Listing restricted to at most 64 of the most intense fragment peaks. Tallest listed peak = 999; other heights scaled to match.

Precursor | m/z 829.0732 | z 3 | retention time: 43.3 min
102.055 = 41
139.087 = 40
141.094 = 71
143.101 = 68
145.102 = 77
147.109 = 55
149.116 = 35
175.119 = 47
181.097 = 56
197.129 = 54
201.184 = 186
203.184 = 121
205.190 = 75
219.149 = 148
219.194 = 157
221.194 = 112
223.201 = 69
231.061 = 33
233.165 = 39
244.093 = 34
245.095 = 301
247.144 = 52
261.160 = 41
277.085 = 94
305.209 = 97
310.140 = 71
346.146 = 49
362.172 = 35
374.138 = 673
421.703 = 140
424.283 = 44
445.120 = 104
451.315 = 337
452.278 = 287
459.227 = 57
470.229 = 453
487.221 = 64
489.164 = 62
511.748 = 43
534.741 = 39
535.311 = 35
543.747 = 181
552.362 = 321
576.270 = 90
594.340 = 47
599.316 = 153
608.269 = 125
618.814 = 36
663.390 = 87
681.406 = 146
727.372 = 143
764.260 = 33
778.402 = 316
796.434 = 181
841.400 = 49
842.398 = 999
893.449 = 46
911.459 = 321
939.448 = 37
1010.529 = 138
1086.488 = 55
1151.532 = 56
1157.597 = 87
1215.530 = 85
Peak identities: 102.055 [imm. E], 219.149 [FV-CO internal], 231.061 [DD internal], 233.165 [IF-CO internal], 244.093 [QD internal], 245.095 [PM(ox) internal], 247.144 [FV internal], 261.160 [IF internal], 277.085 [M(ox)E internal], 305.209 [intact tag], 362.172 [FVD internal], 374.138 [PM(ox)E internal], 424.283 [a1+], 451.315 [y1+], 452.278 [b1+], 487.221 [PM(ox)EI internal], 489.164 [DPM(ox)E internal], 535.311 [b2-CH4SO+], 552.362 [y2+], 599.316 [b2+], 663.390 [y3-H2O+], 681.406 [y3+], 727.372 [b3+], 778.402 [b4-CH4SO+], 796.434 [y4+], 842.398 [b4+], 893.449 [y5-H2O+], 911.459 [y5+], 939.448 [b5+], 1010.529 [y6+], 1086.488 [b6+], 1151.532 [b7-CH4SO+], 1157.597 [y7+], 1215.530 [b7+]
Assignment: (itraq8)-FM(ox)QDPM(ox)EIFVDDETK(itraq8)
Confidence: 99%
Chemical formula: C95[13C]14H169N23[15N]2O36S2
Theoretical neutral mass: 2484.2014 Da
Precursor mass error: -1.5 ppm
Matched intensity: 67%
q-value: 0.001
From protein: Spliceosome RNA helicase Ddx39b (Ddx39b, Q63413)

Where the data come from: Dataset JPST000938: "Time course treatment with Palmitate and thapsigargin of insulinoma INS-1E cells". Taxon: Rattus rattus. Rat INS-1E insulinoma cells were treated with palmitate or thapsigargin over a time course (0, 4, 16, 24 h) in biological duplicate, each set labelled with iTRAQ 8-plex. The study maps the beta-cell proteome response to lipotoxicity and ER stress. Recorded for this sample: material: INS-1E insulinoma cells; strain: INS-1E. Proteolysis: trypsin. MS/MS on LTQ Orbitrap Velos, fragmentation by HCD.